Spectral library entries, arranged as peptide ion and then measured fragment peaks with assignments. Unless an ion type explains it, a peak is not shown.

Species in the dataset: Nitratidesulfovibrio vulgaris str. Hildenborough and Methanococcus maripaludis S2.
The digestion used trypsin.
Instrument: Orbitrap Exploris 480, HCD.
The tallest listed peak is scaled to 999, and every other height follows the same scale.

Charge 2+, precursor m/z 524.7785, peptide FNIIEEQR
peak_mz = 102.056, ab = 31, id = Imm-E
peak_mz = 120.081, ab = 619, id = Imm-F
peak_mz = 175.119, ab = 80, id = y1
peak_mz = 199.182, ab = 39, id = internal II-CO
peak_mz = 200.140, ab = 54, id = internal NI-CO
peak_mz = 215.141, ab = 41, id = internal IE-CO
peak_mz = 227.177, ab = 21, id = internal II
peak_mz = 228.135, ab = 31, id = internal NI
peak_mz = 234.125, ab = 89, id = a2
peak_mz = 243.135, ab = 63, id = internal IE
peak_mz = 245.093, ab = 135, id = b2-NH3
peak_mz = 262.120, ab = 763, id = b2
peak_mz = 286.153, ab = 23, id = y2-NH3
peak_mz = 303.179, ab = 137, id = y2
peak_mz = 358.175, ab = 22, id = b3-NH3
peak_mz = 375.205, ab = 108, id = b3
peak_mz = 432.221, ab = 123, id = y3
peak_mz = 516.263, ab = 20, id = p-NH3^2+
peak_mz = 543.256, ab = 40, id = y4-H2O
peak_mz = 544.243, ab = 35, id = y4-NH3
peak_mz = 561.264, ab = 710, id = y4
peak_mz = 657.324, ab = 33, id = y5-NH3
peak_mz = 674.350, ab = 999, id = y5
peak_mz = 787.434, ab = 615, id = y6
peak_mz = 884.458, ab = 41, id = y7-NH3
peak_mz = 901.478, ab = 197, id = y7
Confidence: very high, 99%

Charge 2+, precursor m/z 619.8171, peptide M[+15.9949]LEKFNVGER
peak_mz = 102.055, ab = 26, id = Imm-E
peak_mz = 120.081, ab = 65, id = Imm-F
peak_mz = 175.119, ab = 129, id = y1
peak_mz = 197.129, ab = 83, id = b2-CH4SO
peak_mz = 233.132, ab = 286, id = a2
peak_mz = 261.127, ab = 205, id = b2
peak_mz = 326.174, ab = 65, id = b3-CH4SO
peak_mz = 361.183, ab = 136, id = y3
peak_mz = 390.169, ab = 184, id = b3
peak_mz = 425.230, ab = 138, id = y7^2+
peak_mz = 460.253, ab = 82, id = y4
peak_mz = 480.747, ab = 71, id = y8-H2O^2+
peak_mz = 489.754, ab = 95, id = y8^2+
peak_mz = 546.296, ab = 99, id = y9^2+
peak_mz = 557.274, ab = 24, id = y5-NH3
peak_mz = 574.297, ab = 376, id = y5
peak_mz = 587.815, ab = 999, id = p-CH4SO^2+
peak_mz = 601.339, ab = 110, id = b5-CH4SO
peak_mz = 610.811, ab = 100, id = p-H2O^2+
peak_mz = 611.303, ab = 85, id = p-NH3^2+
peak_mz = 665.333, ab = 33, id = b5
peak_mz = 721.364, ab = 603, id = y6
peak_mz = 814.445, ab = 29, id = b7-CH4SO
peak_mz = 832.440, ab = 27, id = y7-NH3
peak_mz = 849.459, ab = 477, id = y7
peak_mz = 878.439, ab = 31, id = b7
peak_mz = 978.503, ab = 511, id = y8
peak_mz = 1091.589, ab = 85, id = y9
Confidence: very high, 99%

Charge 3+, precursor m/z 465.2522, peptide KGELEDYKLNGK
peak_mz = 101.108, ab = 40, id = a1
peak_mz = 102.055, ab = 53, id = Imm-E
peak_mz = 129.102, ab = 999, id = y1-H2O
peak_mz = 130.087, ab = 175, id = y1-NH3
peak_mz = 136.076, ab = 252, id = Imm-Y
peak_mz = 147.113, ab = 654, id = y1
peak_mz = 159.078, ab = 40, id = internal GE-CO
peak_mz = 186.124, ab = 49, id = b2
peak_mz = 187.072, ab = 96, id = internal GE
peak_mz = 204.135, ab = 104, id = y2
peak_mz = 215.141, ab = 28, id = internal EL-CO
peak_mz = 243.136, ab = 52, id = internal EL
peak_mz = 271.668, ab = 35, id = y5-NH3^2+
peak_mz = 292.167, ab = 37, id = internal YK
peak_mz = 298.140, ab = 49, id = b3-NH3
peak_mz = 301.152, ab = 30, id = y3-NH3
peak_mz = 318.179, ab = 184, id = y3
peak_mz = 353.202, ab = 37, id = y6-NH3^2+
peak_mz = 358.163, ab = 41, id = internal LED
peak_mz = 361.714, ab = 536, id = y6^2+
peak_mz = 411.225, ab = 45, id = b4-NH3
peak_mz = 419.229, ab = 42, id = y7^2+
peak_mz = 428.250, ab = 82, id = b4
peak_mz = 431.262, ab = 437, id = y4
peak_mz = 459.574, ab = 331, id = p-NH3^3+
peak_mz = 474.745, ab = 36, id = y8-H2O^2+
peak_mz = 483.748, ab = 42, id = y8^2+
peak_mz = 540.285, ab = 124, id = y9^2+
peak_mz = 542.336, ab = 33, id = y5-NH3
peak_mz = 557.289, ab = 40, id = b5
peak_mz = 559.356, ab = 187, id = y5
peak_mz = 595.806, ab = 38, id = b10^2+
peak_mz = 604.818, ab = 42, id = y10^2+
peak_mz = 624.815, ab = 77, id = y11-NH3^2+
peak_mz = 633.324, ab = 341, id = y11^2+
peak_mz = 655.293, ab = 110, id = b6-NH3
peak_mz = 672.320, ab = 308, id = b6
peak_mz = 722.420, ab = 109, id = y6
peak_mz = 820.411, ab = 36, id = y7-NH3
peak_mz = 835.385, ab = 64, id = b7
peak_mz = 837.453, ab = 107, id = y7
peak_mz = 966.491, ab = 93, id = y8
peak_mz = 1079.571, ab = 56, id = y9
Confidence: very high, 99%

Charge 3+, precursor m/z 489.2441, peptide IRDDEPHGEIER
peak_mz = 102.055, ab = 210, id = Imm-E
peak_mz = 110.071, ab = 311, id = Imm-H
peak_mz = 129.114, ab = 101, id = Imm-R
peak_mz = 175.119, ab = 145, id = y1
peak_mz = 253.166, ab = 261, id = b2-NH3
peak_mz = 270.193, ab = 146, id = b2
peak_mz = 370.690, ab = 316, id = y6^2+
peak_mz = 399.236, ab = 104, id = y3-H2O
peak_mz = 410.210, ab = 146, id = y7-H2O^2+
peak_mz = 417.245, ab = 96, id = y3
peak_mz = 419.215, ab = 400, id = y7^2+
peak_mz = 432.204, ab = 117, id = b7^2+
peak_mz = 460.712, ab = 85, id = b8^2+
peak_mz = 483.233, ab = 104, id = p-H2O^3+
peak_mz = 500.251, ab = 343, id = b4
peak_mz = 525.235, ab = 157, id = b9^2+
peak_mz = 546.292, ab = 115, id = y4
peak_mz = 603.311, ab = 999, id = y5
peak_mz = 629.289, ab = 916, id = b5
peak_mz = 726.345, ab = 182, id = b6
peak_mz = 740.371, ab = 203, id = y6
Confidence: very high, 99%

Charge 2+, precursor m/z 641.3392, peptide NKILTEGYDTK
peak_mz = 129.102, ab = 519, id = y1-H2O
peak_mz = 130.087, ab = 52, id = y1-NH3
peak_mz = 136.076, ab = 32, id = Imm-Y
peak_mz = 147.113, ab = 112, id = y1
peak_mz = 225.135, ab = 51, id = b2-H2O
peak_mz = 226.119, ab = 317, id = b2-NH3
peak_mz = 230.152, ab = 33, id = y2-H2O
peak_mz = 243.146, ab = 380, id = b2
peak_mz = 248.161, ab = 272, id = y2
peak_mz = 338.220, ab = 104, id = b3-H2O
peak_mz = 339.203, ab = 88, id = b3-NH3
peak_mz = 356.230, ab = 472, id = b3
peak_mz = 363.189, ab = 82, id = y3
peak_mz = 469.316, ab = 112, id = b4
peak_mz = 526.249, ab = 45, id = y4
peak_mz = 583.273, ab = 175, id = y5
peak_mz = 584.317, ab = 73, id = y10^2+
peak_mz = 632.829, ab = 178, id = p-NH3^2+
peak_mz = 712.315, ab = 127, id = y6
peak_mz = 813.365, ab = 434, id = y7
peak_mz = 908.446, ab = 157, id = y8-H2O
peak_mz = 926.449, ab = 999, id = y8
peak_mz = 1034.516, ab = 102, id = b9
peak_mz = 1039.533, ab = 724, id = y9
Confidence: very high, 99%